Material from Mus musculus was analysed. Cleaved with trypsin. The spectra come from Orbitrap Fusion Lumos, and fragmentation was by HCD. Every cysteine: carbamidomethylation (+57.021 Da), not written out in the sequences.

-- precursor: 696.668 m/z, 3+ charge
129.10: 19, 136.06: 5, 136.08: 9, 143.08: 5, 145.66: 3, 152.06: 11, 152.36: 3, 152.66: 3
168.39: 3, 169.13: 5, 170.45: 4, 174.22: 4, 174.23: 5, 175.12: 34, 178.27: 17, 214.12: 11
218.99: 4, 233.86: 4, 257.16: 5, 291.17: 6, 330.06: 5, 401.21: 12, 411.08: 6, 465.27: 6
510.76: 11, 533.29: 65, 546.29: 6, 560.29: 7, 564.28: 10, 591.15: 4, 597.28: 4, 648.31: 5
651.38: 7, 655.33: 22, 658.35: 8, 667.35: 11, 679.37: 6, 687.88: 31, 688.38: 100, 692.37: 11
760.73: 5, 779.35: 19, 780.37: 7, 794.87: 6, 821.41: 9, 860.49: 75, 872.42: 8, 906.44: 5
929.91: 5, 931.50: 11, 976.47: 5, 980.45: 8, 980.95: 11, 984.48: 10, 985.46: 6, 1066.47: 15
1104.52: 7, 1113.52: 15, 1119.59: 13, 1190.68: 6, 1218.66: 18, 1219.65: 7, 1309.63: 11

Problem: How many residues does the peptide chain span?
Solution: A total of 17 residues.

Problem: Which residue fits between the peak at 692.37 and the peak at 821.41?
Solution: Between the peaks lies a gap of 129.04, matching glutamate (E), for which the residue mass is 129.04.

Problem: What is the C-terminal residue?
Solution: Arginine (R)

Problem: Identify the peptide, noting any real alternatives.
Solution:
* KTDGVYDPVEYEKYPER | 99%

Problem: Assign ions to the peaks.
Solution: {"y1": 175.12, "y10 2+": 655.33, "b7": 779.35, "y8": 1113.52, "y3": 401.21, "y5": 692.37, "y16 2+ iso1": 980.95, "y10": 1309.63, "y7": 984.48, "y4": 564.28, "y6": 821.41, "Imm-Y": 136.08, "y16 2+": 980.45, "y14 2+": 872.42, "b10": 1104.52, "y15 2+": 929.91}

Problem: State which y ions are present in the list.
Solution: y1, y3, y4, y5, y6, y7, y8, y10, y14, y15 and y16.